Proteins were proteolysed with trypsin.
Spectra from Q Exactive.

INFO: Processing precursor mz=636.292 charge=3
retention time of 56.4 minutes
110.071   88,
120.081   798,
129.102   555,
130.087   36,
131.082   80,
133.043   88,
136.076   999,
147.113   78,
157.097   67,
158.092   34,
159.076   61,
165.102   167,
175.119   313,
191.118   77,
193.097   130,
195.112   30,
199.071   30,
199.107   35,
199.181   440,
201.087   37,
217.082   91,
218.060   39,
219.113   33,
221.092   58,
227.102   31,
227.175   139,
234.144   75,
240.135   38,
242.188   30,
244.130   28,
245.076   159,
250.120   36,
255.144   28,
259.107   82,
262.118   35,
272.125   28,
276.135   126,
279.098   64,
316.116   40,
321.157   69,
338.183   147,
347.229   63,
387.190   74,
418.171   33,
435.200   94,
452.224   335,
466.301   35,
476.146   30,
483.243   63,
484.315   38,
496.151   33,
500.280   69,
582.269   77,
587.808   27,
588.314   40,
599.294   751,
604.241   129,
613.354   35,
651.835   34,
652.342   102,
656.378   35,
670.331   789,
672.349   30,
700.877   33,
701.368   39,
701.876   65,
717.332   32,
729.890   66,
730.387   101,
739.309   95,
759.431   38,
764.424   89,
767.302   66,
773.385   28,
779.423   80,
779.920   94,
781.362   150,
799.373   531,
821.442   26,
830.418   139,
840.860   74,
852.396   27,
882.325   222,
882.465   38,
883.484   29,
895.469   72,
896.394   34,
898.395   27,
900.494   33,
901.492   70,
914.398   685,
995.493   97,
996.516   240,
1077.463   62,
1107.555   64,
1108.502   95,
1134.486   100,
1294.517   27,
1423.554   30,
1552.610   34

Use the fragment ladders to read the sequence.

Since the precursor at m/z 636.292 has charge 3+, its neutral mass is 1905.854 Da.

y ladder, read from the C-terminal end, beginning with water plus a proton (19.018):
y1 175.119: +156.101 = R
y2 338.183: +163.064 = Y
y3 452.224: +114.041 = N
y4 599.294: +147.070 = F
y5 670.331: +71.037 = A
y6 799.373: +129.042 = E
y7 914.398: +115.025 = D
y8 1077.463: +163.065 = Y
y9 1134.486: +57.023 = G
y10 1294.517: +160.031 = C(+57.02)
y11 1423.554: +129.037 = E
y12 1552.610: +129.056 = E
From the last y ion up to MH+: 354.25 = unidentified residues

From the N-terminus, the b series, with one proton (1.007) as its origin:
b2 227.175: +226.168 = a mass that would fit L/I + L/I
b4 484.315: +257.140 = a mass that would fit E + K, or R + T
b5 613.354: +129.039 = E
b6 773.385: +160.031 = C(+57.02)
b7 830.418: +57.033 = G
b9 1108.502: +278.084 = a mass that would fit D + Y, or M + M(+15.99)

From b 227.175, y 1552.610 and the neutral mass: 128.08 = K

What the steps support is [gap 226.168]KEEC[Carbamidomethyl]GYDEAFNYR; they leave the rest open.

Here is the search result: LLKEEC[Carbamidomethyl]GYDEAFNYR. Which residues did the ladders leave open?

The gap of 226.168 is LL, calculated 226.168.
Total: 1905.857 Da calculated, 1905.854 Da from the precursor.

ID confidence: 99%
Annotated peaks:
m/z 120.081: imm F
m/z 133.043: imm C(cam)
m/z 136.076: imm Y
m/z 158.092: y1-NH3
m/z 175.119: y1
m/z 191.118: int AF-CO
m/z 193.097: int GY-CO
m/z 199.181: a2
m/z 201.087: int EA
m/z 217.082: int DE-CO
m/z 218.060: int C[Carbamidomethyl]G
m/z 219.113: int AF
m/z 221.092: int GY
m/z 227.175: b2
m/z 234.144: b4-NH3²⁺
m/z 242.188: int LK
m/z 245.076: int DE
m/z 262.118: int FN
m/z 279.098: int YD
m/z 316.116: int DEA
m/z 321.157: y2-NH3
m/z 338.183: y2
m/z 387.190: b6²⁺
m/z 435.200: y3-NH3
m/z 452.224: y3
m/z 466.301: b4-H2O
m/z 476.146: int EEC[Carbamidomethyl]G
m/z 484.315: b4
m/z 496.151: int C[Carbamidomethyl]GYD
m/z 582.269: y4-NH3
m/z 599.294: y4
m/z 613.354: b5
m/z 670.331: y5
m/z 773.385: b6
m/z 781.362: y6-H2O
m/z 799.373: y6
m/z 830.418: b7
m/z 840.860: y13²⁺
m/z 896.394: y7-H2O
m/z 914.398: y7
m/z 1077.463: y8
m/z 1108.502: b9
m/z 1134.486: y9
m/z 1294.517: y10
m/z 1423.554: y11
m/z 1552.610: y12